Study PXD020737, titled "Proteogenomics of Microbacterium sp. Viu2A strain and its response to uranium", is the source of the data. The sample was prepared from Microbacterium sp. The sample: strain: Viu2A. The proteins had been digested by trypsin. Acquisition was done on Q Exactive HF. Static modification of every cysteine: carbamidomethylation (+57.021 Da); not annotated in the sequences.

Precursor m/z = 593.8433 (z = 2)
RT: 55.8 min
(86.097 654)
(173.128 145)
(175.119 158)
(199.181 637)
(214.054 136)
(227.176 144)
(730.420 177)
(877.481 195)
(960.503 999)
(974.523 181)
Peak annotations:
mz,ion
175.119,y1 +R
730.420,y7
960.503,y9 +TE
227.176,b2 +II
199.181,a2
86.097,Imm-L/I
Candidate sequences:
1) IITEANVTGIR: fairly confident
Explained intensity: 81%
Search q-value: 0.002
Observed mass: 1185.672 Da